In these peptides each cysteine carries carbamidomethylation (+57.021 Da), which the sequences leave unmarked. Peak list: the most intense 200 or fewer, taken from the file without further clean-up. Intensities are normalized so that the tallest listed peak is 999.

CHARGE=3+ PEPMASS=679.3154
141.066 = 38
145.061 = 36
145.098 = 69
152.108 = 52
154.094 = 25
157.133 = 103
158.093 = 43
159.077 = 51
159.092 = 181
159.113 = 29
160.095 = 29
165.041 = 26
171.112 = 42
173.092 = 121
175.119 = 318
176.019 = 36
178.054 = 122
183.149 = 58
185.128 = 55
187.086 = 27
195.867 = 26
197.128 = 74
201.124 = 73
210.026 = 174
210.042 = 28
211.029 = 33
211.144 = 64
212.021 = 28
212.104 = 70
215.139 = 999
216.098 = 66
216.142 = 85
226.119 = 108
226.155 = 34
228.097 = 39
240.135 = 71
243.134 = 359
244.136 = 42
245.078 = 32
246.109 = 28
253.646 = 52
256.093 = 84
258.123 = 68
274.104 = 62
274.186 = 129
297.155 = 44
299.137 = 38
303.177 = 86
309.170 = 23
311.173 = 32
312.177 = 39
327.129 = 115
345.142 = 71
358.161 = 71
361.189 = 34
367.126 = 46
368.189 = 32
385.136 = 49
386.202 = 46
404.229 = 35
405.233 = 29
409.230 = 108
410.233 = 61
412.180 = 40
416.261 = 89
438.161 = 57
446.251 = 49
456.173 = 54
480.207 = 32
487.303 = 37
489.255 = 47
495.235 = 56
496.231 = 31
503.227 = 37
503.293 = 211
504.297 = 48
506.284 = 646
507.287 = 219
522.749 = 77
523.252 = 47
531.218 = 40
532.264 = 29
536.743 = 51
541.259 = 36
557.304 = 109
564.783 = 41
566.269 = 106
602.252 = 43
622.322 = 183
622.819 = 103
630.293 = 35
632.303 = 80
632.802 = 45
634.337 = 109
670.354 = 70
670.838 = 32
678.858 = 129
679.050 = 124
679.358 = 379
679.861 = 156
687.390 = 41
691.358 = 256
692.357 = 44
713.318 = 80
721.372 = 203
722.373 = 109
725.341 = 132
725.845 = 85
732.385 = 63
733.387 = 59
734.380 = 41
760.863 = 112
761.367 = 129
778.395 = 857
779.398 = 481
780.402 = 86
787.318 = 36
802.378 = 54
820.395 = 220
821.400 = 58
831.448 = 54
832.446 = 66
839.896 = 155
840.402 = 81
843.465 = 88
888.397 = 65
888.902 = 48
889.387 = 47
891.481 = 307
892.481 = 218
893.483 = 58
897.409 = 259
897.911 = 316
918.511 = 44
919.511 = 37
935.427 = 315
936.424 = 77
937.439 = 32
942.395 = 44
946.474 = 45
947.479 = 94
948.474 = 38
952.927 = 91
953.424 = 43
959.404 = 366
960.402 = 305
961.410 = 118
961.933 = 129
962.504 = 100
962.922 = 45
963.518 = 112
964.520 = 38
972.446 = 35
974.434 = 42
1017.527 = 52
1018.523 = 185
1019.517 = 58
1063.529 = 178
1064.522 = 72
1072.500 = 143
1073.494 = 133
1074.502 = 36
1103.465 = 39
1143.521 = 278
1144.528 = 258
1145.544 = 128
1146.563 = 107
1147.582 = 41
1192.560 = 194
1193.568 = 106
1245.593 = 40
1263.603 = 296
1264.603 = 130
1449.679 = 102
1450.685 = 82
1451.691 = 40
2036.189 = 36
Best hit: LEN[+0.9840]GTAWAEKDEGMSLQR, firm
Elemental formula: C85H134N24O32S
Monoisotopic mass: 2034.9317 Da
Mass error: -3.6 ppm
Protein match: Uncharacterized protein (LtaPh_1912651, A0A640KEC3)
Residues: 758-775
Organism: Leishmania tarentolae
Order not fixed by the main ion series: G4-T5
Ion assignments:
m/z 175.119: y1
m/z 303.177: y2
m/z 416.261: y3
m/z 503.293: y4
m/z 634.337: y5
m/z 691.358: y6
m/z 820.395: y7
m/z 935.427: y8
m/z 1063.529: y9
m/z 532.264: y9++
m/z 1192.560: y10
m/z 1263.603: y11
m/z 632.303: y11++
m/z 1449.679: y12
m/z 725.341: y12++
m/z 760.863: y13++
m/z 839.896: y15++
m/z 897.409: y16++
m/z 961.933: y17++
m/z 243.134: b2
m/z 358.161: b3
m/z 158.093: y1-NH3
m/z 1245.593: y11-H2O
m/z 888.397: y16-H2O++
m/z 952.927: y17-H2O++
m/z 215.139: a2
m/z 256.093: int(N[+0.9840]GT-H2O)
m/z 274.104: int(N[+0.9840]GT)
m/z 345.142: int(N[+0.9840]GTA)
m/z 159.092: imm(W)
m/z 160.095: imm(W) 13C
m/z 216.142: a2 13C
m/z 244.136: b2 13C
m/z 504.297: y4 13C
m/z 632.802: y11++ 13C
m/z 692.357: y6 13C
m/z 725.845: y12++ 13C
m/z 761.367: y13++ 13C
m/z 821.400: y7 13C
m/z 840.402: y15++ 13C
m/z 888.902: y16-H2O++ 13C
m/z 897.911: y16++ 13C
m/z 936.424: y8 13C
m/z 953.424: y17-H2O++ 13C
m/z 1193.568: y10 13C
m/z 1264.603: y11 13C
m/z 1450.685: y12 13C
m/z 1451.691: y12 13C2

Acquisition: The study covers Leishmania tarentolae and Trypanosoma cruzi cruzi. Proteolytic enzyme: trypsin. Measured on Q Exactive (HCD).